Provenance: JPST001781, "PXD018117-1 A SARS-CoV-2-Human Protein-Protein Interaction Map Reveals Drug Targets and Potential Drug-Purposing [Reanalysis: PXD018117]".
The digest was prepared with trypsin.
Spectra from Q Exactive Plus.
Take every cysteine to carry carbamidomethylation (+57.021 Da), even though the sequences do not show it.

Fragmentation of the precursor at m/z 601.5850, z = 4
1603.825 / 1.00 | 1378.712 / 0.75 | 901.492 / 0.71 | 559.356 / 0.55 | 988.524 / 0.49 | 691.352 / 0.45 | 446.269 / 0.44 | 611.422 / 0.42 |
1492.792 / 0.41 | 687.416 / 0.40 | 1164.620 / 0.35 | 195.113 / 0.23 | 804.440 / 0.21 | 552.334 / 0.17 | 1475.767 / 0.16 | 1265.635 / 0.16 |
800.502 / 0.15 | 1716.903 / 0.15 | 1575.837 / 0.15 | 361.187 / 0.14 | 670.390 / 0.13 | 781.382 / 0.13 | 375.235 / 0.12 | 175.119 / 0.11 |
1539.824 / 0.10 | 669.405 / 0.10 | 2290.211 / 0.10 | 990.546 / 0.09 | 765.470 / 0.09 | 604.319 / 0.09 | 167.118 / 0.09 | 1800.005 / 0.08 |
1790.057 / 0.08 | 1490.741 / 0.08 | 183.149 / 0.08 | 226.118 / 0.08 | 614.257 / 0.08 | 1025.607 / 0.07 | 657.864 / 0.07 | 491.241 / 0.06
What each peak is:
175.119	y(1) +R
375.235	y(3) +VT
446.269	y(4) +A
559.356	y(5) +L
687.416	y(6) +Q
800.502	y(7) +I
1025.607	y(9) +PQ
1790.057	y(16)
2290.211	y(20)
614.257	b(5)
1164.620	b(10)
1378.712	b(12) +VD
1475.767	b(13) +P
1603.825	b(14) +Q
1716.903	b(15) +I
669.405	y(6)-H2O
670.390	y(6)-NH3
1539.824	b(14)-CH4SO
1575.837	a(14)
226.118	PQ internal
Possible identities: {"ISEM[+15.9949]HPALRLVDPQIQLAVTR": "very high, 98%"}
PTMs: oxidation on M4
Molecular formula: C105H179N31O31S
Explained intensity: 54%
Cleavages seen: 11 of 20
Precursor neutral mass: 2402.311 Da
Stretches of unproven order: S2-H5, P6-L10, V11-D12, V19-T20